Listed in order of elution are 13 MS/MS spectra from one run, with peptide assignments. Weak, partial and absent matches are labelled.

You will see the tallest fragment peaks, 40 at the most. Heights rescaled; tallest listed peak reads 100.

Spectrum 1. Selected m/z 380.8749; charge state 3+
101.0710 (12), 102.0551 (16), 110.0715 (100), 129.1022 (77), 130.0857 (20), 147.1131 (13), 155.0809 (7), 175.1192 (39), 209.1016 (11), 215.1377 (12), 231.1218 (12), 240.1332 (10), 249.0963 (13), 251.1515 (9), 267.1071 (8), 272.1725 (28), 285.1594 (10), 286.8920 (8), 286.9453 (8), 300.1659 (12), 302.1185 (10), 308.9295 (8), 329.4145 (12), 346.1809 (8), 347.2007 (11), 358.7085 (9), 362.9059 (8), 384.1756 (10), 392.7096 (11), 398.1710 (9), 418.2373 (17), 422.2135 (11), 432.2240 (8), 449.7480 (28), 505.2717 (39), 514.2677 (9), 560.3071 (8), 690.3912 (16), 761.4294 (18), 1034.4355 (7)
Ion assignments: 175.1192 y1 +R, 347.2007 y3 +AT, 418.2373 y4 +A, 505.2717 y5 +S, 690.3912 y6 +K(+57.02), 761.4294 y7 +A, 449.7480 y8^2+ +H, 300.1659 y8^3+, 514.2677 y9^2+ +E, 215.1377 a2, 209.1016 HA internal, 249.0963 EH-H2O internal, 267.1071 EH internal, 102.0551 imm. E, 110.0715 imm. H
Sequences that fit:
#1 LEHAK(+57.02)SAATR, 0.75

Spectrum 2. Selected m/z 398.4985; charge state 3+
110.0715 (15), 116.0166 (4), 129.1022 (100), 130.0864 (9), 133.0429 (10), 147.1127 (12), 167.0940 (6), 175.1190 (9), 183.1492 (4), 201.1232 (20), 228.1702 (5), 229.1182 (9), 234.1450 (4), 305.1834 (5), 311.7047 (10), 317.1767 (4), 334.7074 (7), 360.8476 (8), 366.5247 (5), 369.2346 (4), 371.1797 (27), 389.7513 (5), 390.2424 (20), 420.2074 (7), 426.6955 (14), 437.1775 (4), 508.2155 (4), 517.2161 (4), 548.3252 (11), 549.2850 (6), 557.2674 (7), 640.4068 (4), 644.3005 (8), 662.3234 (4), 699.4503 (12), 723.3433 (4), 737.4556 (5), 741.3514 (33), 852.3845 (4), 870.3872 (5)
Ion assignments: 147.1127 y1 +K, 662.3234 y5, 129.1022 y1-H2O, 130.0864 y1-NH3, 508.2155 y8-H2O^2+, 133.0429 a1, 110.0715 imm. H
Sequences that fit:
#1 C(+57.02)PNC(+57.02)GTH(+57.02)YK, 0.35

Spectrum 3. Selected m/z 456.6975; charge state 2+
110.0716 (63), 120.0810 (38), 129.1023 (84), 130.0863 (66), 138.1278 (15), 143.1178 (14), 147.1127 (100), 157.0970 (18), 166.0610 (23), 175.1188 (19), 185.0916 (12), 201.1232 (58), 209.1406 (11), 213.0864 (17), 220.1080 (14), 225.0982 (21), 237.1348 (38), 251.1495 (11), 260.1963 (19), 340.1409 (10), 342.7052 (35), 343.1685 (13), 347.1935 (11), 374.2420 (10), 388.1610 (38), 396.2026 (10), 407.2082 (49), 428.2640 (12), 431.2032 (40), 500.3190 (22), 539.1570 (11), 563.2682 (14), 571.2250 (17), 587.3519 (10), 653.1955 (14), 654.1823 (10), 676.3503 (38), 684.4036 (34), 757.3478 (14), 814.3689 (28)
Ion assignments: 147.1127 y1 +K, 260.1963 y2 +L, 374.2420 y3 +N, 225.0982 b2 +HS, 388.1610 b3 +Y, 539.1570 b4 +C(+47.98), 653.1955 b5 +N, 129.1023 y1-H2O, 130.0863 y1-NH3, 110.0716 imm. H
Sequences that fit:
#1 HSYC(+47.98)NLK, 0.90
Mods: trioxidation on C4; Elemental formula: C37H57N11O14S; Theoretical neutral mass: 911.3807 Da

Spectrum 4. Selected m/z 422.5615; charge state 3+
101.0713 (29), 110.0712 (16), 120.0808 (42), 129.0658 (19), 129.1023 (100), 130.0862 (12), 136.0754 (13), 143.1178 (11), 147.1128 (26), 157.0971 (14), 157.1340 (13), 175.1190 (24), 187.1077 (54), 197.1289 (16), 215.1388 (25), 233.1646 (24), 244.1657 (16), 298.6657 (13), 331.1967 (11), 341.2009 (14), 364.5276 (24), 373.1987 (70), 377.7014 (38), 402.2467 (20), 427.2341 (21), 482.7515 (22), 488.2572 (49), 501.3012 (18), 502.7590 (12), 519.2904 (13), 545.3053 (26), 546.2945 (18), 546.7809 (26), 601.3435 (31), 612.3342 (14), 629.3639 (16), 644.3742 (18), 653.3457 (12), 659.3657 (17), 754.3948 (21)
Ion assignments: 175.1190 y1 +R, 402.2467 y4 +GGL, 298.6657 y5^2+ +H(+57.02), 653.3457 y6 +G, 754.3948 y7 +T, 377.7014 y7^2+, 427.2341 y8^2+ +V, 157.0971 b2 +GV, 482.7515 y9-NH3^2+, 546.2945 y10-H2O^2+, 546.7809 y10-NH3^2+, 129.1023 a2, 101.0713 imm. Q, 110.0712 imm. H
Sequences that fit:
#1 GVQQVTGH(+57.02)GGLR, 0.75

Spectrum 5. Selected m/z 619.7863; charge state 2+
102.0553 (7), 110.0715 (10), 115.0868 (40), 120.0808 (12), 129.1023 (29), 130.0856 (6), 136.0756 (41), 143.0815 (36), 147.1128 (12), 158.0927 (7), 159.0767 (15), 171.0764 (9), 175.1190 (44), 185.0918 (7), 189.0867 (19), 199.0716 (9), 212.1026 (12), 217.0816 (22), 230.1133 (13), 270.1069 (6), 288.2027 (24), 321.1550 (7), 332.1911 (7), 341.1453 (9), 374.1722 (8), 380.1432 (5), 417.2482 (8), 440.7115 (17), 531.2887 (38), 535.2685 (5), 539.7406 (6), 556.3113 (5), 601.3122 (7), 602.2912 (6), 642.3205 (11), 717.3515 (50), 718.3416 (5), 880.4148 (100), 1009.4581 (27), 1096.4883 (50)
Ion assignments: 175.1190 y1 +R, 288.2027 y2 +I, 417.2482 y3 +E, 531.2887 y4 +N, 717.3515 y5 +E(+57.02), 880.4148 y6 +Y, 440.7115 y6^2+, 1009.4581 y7 +E, 1096.4883 y8 +S, 143.0815 b2 +AA, 230.1133 b3 +S, 158.0927 y1-NH3, 539.7406 y8-H2O^2+, 212.1026 b3-H2O, 341.1453 b4-H2O, 115.0868 a2, 159.0767 AS internal, 189.0867 SE-CO internal, 199.0716 SE-H2O internal, 217.0816 SE internal, 380.1432 SEY internal, 102.0553 imm. E, 136.0756 imm. Y
Sequences that fit:
#1 AASEYE(+57.02)NEIR, 0.90
Mods: carbamidomethylation on E6; Elemental formula: C51H79N15O21; Theoretical neutral mass: 1237.5575 Da

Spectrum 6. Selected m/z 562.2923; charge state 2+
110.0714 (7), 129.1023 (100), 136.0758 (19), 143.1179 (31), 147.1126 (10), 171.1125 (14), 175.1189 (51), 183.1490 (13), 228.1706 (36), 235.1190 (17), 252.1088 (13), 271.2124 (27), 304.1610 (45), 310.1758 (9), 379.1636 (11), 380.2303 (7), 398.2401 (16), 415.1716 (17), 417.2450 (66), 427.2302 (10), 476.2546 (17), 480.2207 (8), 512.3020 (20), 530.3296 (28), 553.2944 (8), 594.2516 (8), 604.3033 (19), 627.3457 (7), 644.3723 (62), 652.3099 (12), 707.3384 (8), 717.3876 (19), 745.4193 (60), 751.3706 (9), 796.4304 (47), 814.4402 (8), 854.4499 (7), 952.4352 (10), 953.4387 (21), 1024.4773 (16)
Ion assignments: 175.1189 y1 +R, 304.1610 y2 +E, 417.2450 y3 +I, 530.3296 y4 +I, 644.3723 y5 +N, 745.4193 y6 +T, 228.1706 b2 +KV, 379.1636 b3 +C(+47.98), 594.2516 b5 +TN, 707.3384 b6 +I, 627.3457 y5-NH3
Sequences that fit:
#1 KVC(+47.98)TNIIER, 0.90
Mods: trioxidation on C3; Elemental formula: C45H82N14O17S; Theoretical neutral mass: 1122.5703 Da

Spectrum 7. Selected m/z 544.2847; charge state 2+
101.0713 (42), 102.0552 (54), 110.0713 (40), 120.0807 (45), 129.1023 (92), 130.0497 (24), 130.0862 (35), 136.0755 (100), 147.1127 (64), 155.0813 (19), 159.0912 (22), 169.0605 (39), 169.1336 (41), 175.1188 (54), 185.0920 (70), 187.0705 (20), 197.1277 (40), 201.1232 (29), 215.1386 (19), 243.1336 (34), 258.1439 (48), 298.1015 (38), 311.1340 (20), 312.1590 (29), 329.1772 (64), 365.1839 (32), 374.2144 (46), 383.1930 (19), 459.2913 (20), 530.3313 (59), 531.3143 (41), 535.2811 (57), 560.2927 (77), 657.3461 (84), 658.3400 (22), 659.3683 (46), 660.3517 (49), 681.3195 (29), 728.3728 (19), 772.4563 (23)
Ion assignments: 147.1127 y1 +K, 459.2913 y4 +ALQ, 530.3313 y5 +A, 659.3683 y6 +E, 772.4563 y7 +L, 187.0705 b2 +Q(+0.98)G, 129.1023 y1-H2O, 130.0862 y1-NH3, 258.1439 y2-NH3, 169.0605 b2-H2O, 298.1015 b3-H2O, 102.0552 a1, 535.2811 parent-H2O^2+, 101.0713 imm. Q
Sequences that fit:
#1 Q(+0.98)GELEAALQK, 0.85
Mods: deamidation on Q1; Elemental formula: C46H78N12O18; Theoretical neutral mass: 1086.5557 Da

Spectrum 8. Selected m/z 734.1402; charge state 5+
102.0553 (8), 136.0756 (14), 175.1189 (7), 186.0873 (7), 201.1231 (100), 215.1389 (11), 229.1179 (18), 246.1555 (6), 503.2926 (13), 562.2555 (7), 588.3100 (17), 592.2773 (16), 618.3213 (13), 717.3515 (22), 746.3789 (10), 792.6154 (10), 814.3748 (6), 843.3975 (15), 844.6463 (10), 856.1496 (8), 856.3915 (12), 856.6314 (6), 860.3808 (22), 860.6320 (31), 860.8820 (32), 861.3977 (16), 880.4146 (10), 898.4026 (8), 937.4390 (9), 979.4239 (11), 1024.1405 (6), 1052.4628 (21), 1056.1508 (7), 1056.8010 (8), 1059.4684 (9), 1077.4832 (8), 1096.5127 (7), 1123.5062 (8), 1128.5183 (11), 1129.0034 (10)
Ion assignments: 175.1189 y1 +R, 503.2926 y4 +TIN, 618.3213 y5 +D, 746.3789 y6 +Q, 861.3977 y7 +D, 1128.5183 y19^2+, 1056.1508 y26^3+, 229.1179 b2 +DI, 880.4146 b15^2+, 898.4026 b23^3+, 843.3975 y7-H2O, 1096.5127 y19-CH4SO^2+, 1123.5062 b10-NH3, 562.2555 b10-NH3^2+, 201.1231 a2, 186.0873 AN internal, 215.1389 TI internal, 102.0553 imm. E, 136.0756 imm. Y
Sequences that fit:
#1 DIANSPHELYRN(+0.98)NYATM(+15.99)RPDSTEIDQDTINR, 0.30
#2 DIANSPHELYRNN(+0.98)YATM(+15.99)RPDSTEIDQDTINR, 0.20
#3 DIAN(+0.98)SPHELYRNNYATM(+15.99)RPDSTEIDQDTINR, 0.20
#4 DIAN(+0.98)SPHELYRNNYATMRP(+15.99)DSTEIDQDTINR, 0.10

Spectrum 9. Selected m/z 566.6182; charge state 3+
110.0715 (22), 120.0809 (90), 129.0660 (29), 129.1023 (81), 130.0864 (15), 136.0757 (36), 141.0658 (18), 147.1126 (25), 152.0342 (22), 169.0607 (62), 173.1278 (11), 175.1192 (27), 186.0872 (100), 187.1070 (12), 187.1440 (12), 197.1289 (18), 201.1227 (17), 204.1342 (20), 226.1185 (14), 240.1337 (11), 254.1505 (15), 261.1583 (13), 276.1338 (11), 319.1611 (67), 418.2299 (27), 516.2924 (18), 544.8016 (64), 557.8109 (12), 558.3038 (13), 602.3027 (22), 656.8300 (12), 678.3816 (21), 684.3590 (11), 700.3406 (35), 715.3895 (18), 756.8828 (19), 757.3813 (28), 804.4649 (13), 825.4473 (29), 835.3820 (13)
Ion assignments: 147.1126 y1 +K, 319.1611 y2 +D(+57.02), 418.2299 y3 +V, 678.3816 y5 +LF, 825.4473 y6 +F, 656.8300 y10^2+, 700.3406 y11^2+ +S, 756.8828 y12^2+ +L, 186.0872 b2 +GQ, 129.1023 y1-H2O, 130.0864 y1-NH3, 169.0607 b2-NH3, 173.1278 LS-CO internal, 201.1227 LS internal, 261.1583 FL internal, 120.0809 imm. F, 757.3813 y12^2+ isotope
Sequences that fit:
#1 GQLSDDEKFLFVD(+57.02)K, 0.75

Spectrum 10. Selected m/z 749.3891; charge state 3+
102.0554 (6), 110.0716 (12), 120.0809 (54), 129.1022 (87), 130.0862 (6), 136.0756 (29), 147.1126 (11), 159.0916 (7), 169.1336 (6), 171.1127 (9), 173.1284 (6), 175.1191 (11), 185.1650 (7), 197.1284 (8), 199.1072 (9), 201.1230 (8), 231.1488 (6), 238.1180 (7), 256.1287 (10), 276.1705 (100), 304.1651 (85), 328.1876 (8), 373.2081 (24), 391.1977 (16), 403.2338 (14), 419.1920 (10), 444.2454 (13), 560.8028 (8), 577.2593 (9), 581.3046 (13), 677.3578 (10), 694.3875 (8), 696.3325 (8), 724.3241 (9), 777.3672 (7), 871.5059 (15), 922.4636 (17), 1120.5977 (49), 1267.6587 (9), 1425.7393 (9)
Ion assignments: 147.1126 y1 +K, 373.2081 y3 +PE, 444.2454 y4 +A, 581.3046 y5 +H, 694.3875 y6 +L, 1120.5977 y10, 560.8028 y10^2+, 1267.6587 y11 +F, 1425.7393 y13 +SA, 922.4636 y17^2+, 304.1651 b2 +(+57.02)-VF, 403.2338 b3 +V, 130.0862 y1-NH3, 677.3578 y6-NH3, 129.1022 a1, 276.1705 a2, 169.1336 VP-CO internal, 171.1127 PT-CO internal, 197.1284 VP internal, 199.1072 PT internal, 238.1180 PTG-H2O internal, 256.1287 PTG internal, 419.1920 PTGY internal, 577.2593 PTGYSA internal, 102.0554 imm. E, 110.0716 imm. H, 120.0809 imm. F, 136.0756 imm. Y
Sequences that fit:
#1 (+57.02)-VFVPTGYSAFPSEILHAPEK, 0.70

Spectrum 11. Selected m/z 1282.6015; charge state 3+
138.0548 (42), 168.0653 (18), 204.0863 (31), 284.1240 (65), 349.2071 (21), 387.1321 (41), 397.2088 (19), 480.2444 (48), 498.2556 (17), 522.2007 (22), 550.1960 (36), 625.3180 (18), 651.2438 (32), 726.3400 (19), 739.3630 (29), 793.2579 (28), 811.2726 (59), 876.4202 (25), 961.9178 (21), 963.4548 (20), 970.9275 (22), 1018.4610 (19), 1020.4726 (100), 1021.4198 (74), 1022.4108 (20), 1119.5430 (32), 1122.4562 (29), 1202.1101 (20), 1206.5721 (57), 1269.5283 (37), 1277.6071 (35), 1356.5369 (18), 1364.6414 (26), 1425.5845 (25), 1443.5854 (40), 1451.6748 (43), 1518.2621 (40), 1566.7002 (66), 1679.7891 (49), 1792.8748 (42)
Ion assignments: none made
Sequences that fit: unidentified

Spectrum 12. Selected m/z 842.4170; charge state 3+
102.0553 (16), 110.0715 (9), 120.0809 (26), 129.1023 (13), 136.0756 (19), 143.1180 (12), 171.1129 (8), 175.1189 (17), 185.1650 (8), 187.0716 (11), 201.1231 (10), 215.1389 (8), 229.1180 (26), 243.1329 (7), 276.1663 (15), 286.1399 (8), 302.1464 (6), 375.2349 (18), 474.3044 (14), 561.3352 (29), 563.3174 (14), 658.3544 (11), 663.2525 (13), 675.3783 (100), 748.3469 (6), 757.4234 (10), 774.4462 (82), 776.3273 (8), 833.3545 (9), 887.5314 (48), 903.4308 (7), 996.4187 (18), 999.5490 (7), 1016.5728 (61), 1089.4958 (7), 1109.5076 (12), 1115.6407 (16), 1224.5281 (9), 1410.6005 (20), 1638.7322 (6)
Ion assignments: 175.1189 y1 +R, 276.1663 y2 +T, 375.2349 y3 +V, 474.3044 y4 +V, 561.3352 y5 +S, 675.3783 y6 +N, 774.4462 y7 +V, 887.5314 y8 +L, 1016.5728 y9 +E, 1115.6407 y10 +V, 171.1129 b2 +AV, 663.2525 b6, 833.3545 b8 +LG, 996.4187 b9 +Y, 1109.5076 b10 +L, 1224.5281 b11 +D, 1410.6005 b13 +GE, 658.3544 y6-NH3, 757.4234 y7-NH3, 999.5490 y9-NH3, 143.1180 a2, 187.0716 GE internal, 201.1231 VT internal, 215.1389 EL-CO internal, 229.1180 LD internal, 243.1329 EL internal, 286.1399 LDG internal, 102.0553 imm. E, 110.0715 imm. H, 120.0809 imm. F, 136.0756 imm. Y
Sequences that fit:
#1 AVC(+47.98)GFHLGYLDGEVELVNSVVTR, 0.85
Mods: trioxidation on C3; Elemental formula: C110H173N29O37S; Theoretical neutral mass: 2524.2268 Da

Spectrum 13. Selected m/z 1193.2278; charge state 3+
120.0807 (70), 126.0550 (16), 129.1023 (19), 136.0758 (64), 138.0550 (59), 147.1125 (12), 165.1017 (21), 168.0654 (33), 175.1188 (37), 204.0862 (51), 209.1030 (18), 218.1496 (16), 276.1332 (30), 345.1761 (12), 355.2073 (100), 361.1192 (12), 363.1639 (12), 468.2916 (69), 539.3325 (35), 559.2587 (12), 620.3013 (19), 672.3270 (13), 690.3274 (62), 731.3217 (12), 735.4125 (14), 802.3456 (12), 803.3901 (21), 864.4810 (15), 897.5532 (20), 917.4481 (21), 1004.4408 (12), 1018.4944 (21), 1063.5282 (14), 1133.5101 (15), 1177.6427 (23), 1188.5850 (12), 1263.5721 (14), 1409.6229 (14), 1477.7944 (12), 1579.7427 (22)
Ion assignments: 147.1125 y1 +K, 218.1496 y2 +A, 355.2073 y3 +H, 468.2916 y4 +I, 539.3325 y5 +A, 690.3274 y6 +C(+47.98), 917.4481 y8 +NL, 1018.4944 y9 +T, 1133.5101 y10 +D, 1409.6229 y12 +FE, 1579.7427 y14 +GL, 276.1332 b2 +FQ, 363.1639 b3 +S, 620.3013 b6 +SAV, 1063.5282 b10, 129.1023 y1-H2O, 209.1030 HA internal, 345.1761 SSAV internal, 361.1192 EAC(+57.02) internal, 120.0807 imm. F, 136.0758 imm. Y
Sequences that fit:
#1 FQSSAVMALQEAC(+57.02)EAYLVGLFEDTNLC(+47.98)AIHAK, 0.40

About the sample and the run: The analysed material came from Mus musculus. The sample: genotype: wild type; material: bladder; extract: integral membrane fraction (carbonate-extracted); time: adult. Protein digestion was performed with trypsin.